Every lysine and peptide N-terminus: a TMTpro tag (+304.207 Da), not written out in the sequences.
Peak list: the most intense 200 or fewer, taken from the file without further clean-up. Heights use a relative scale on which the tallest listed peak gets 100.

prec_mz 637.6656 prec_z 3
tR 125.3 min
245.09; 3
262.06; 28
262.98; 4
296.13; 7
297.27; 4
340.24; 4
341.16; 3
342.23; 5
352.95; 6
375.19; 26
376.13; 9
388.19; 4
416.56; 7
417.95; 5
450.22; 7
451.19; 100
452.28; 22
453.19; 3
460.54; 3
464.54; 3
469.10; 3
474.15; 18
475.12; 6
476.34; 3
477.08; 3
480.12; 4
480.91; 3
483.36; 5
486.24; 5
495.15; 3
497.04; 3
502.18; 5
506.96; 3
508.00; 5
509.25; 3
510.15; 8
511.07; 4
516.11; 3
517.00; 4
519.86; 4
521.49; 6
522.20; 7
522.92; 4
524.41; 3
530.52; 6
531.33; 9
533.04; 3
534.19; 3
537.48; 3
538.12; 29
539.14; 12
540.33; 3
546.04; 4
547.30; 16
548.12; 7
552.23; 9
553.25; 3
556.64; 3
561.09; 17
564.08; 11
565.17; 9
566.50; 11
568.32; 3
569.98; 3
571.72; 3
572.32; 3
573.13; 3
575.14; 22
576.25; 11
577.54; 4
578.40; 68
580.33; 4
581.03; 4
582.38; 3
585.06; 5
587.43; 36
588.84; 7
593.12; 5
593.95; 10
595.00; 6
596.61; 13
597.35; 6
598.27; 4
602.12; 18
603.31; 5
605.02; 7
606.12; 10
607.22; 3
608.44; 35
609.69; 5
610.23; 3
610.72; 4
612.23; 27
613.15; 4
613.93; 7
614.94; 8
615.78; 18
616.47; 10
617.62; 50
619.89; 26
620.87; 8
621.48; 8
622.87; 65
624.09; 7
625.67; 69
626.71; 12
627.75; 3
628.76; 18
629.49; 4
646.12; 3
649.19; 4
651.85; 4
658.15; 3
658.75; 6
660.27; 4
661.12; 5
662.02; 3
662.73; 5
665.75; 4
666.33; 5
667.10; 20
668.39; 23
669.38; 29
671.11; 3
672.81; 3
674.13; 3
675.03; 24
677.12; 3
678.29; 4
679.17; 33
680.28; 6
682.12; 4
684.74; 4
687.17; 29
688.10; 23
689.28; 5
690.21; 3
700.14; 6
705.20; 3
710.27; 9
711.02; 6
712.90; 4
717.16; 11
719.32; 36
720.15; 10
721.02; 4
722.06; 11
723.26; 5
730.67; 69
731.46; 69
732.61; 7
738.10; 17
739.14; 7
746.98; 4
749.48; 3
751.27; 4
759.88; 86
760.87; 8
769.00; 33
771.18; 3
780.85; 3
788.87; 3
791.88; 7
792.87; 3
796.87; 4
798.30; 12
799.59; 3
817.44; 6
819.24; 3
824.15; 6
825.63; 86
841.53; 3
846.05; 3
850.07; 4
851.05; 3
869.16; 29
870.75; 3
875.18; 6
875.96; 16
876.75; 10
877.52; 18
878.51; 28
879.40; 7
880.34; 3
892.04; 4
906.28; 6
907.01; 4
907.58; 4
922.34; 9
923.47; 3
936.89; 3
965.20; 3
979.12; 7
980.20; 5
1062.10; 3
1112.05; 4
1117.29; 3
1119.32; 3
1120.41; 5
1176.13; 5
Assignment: DSLTEDEELTVLSR
Reliability: 0.90
Competing matches: -
Modified residues: only the fixed ones
Cleavages seen: 8 of 13
Observed mass: 1909.975 Da
Annotated peaks:
m/z 262.06: y2
m/z 375.19: y3
m/z 376.13: y3 isotope
m/z 474.15: y4
m/z 475.12: y4 isotope
m/z 531.33: y9++
m/z 575.14: y5
m/z 612.23: b8++
m/z 719.32: b10++
m/z 759.88: b11-H2O++
m/z 769.00: b11++
m/z 817.44: y7
m/z 825.63: b12++
m/z 869.16: b13++

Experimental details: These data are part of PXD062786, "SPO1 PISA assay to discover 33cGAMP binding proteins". The sample was sourced from Bacillus phage SPO1. Recorded for this sample: material: phage-infected cell lysate; extract: soluble protein after heat treatment (PISA); multiplexed conditions: buffer control, 3′3′-cGAMP 200 µM, 3′3′-cGG 200 µM; heat gradient 48–58 °C. Proteolytic enzyme: trypsin. The instrument was Orbitrap Eclipse, and the fragmentation method was CID. Fragment tolerance: 0.5 m/z.